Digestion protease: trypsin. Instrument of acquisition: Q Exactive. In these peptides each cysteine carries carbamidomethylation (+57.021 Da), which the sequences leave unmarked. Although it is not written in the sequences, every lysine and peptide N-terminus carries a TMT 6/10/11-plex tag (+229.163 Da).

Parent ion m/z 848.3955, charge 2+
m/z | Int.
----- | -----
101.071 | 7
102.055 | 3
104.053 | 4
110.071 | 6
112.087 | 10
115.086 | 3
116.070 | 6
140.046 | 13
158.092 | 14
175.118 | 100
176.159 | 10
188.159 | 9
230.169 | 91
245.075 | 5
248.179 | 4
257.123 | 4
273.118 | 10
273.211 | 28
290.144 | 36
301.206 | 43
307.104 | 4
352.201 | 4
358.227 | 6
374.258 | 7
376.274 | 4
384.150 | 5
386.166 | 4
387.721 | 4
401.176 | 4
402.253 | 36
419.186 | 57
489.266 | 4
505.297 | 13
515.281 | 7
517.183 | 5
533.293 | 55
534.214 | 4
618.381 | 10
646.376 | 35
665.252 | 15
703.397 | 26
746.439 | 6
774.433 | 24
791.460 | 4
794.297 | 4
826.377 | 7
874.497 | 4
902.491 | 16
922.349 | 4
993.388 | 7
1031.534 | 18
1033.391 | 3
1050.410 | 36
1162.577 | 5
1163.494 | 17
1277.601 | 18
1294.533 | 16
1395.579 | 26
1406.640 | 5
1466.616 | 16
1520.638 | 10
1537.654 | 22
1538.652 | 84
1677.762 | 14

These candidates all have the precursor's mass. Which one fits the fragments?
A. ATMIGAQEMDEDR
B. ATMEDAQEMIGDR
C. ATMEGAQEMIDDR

A
The b and y ion matches total 23 for A, 9 for B and 9 for C.

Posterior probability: 99%
Fragment annotation:
- y1, 175.118
- intact tag, 230.169
- y3, 419.186
- b3, 533.293
- b1, 301.206
- y9, 1050.410
- b2, 402.253
- y2, 290.144
- b4, 646.376
- a1, 273.211
- b5, 703.397
- y12, 1395.579
- b6, 774.433
- b10, 1277.601
- b8, 1031.534
- y10, 1163.494
- b7, 902.491
- y11, 1294.533
- y5, 665.252
- y1-NH3, 158.092
- a3, 505.297
- imm R-NH3, 112.087
- a4, 618.381
- y2-NH3, 273.118
- imm Q, 101.071
- a2, 374.258
- b3-H2O, 515.281
- y8, 993.388
- a6, 746.439
- b9, 1162.577
- internal DE, 245.075
- b11, 1406.640
- y4-NH3, 517.183
- a7, 874.497
- y4, 534.214
- y7, 922.349
- y6, 794.297
- y3-H2O, 401.176
- internal GAQE, 386.166
- imm M, 104.053
- internal GAQ, 257.123
- imm E, 102.055
- y9-NH3, 1033.391